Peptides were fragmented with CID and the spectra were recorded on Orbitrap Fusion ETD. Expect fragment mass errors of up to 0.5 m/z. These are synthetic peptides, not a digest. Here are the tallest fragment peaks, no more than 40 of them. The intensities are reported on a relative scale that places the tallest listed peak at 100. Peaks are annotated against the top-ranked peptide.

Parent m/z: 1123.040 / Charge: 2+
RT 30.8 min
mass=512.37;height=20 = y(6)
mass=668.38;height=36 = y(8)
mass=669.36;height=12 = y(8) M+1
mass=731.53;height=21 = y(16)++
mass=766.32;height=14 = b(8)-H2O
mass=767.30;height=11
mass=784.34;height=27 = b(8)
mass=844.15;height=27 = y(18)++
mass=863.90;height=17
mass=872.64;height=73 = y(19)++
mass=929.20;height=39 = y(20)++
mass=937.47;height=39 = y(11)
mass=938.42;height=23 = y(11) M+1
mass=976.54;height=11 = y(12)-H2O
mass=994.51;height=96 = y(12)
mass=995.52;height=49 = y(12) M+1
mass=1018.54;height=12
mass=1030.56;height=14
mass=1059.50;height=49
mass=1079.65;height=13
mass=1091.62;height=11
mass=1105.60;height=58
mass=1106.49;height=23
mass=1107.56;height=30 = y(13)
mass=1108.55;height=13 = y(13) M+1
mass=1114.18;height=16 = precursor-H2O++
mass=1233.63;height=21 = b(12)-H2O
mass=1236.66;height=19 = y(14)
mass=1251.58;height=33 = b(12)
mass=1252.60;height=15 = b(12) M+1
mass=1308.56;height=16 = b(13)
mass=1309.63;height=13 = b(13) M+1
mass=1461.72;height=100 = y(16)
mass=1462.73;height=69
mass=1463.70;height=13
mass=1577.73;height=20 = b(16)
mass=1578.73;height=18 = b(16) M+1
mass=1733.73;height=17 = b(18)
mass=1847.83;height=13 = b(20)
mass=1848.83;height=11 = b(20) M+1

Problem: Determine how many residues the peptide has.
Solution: Length: 24 residues.

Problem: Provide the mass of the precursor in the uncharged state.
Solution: The calculation (m/z − 1.00728) × 2 returns 2244.065 Da.

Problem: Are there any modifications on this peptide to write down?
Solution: No, none to report.

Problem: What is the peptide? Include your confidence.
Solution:
* GESDLGPQPQELGPGDGVGGPPGK 0.99

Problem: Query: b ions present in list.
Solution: b8, b12, b13, b16, b18 and b20.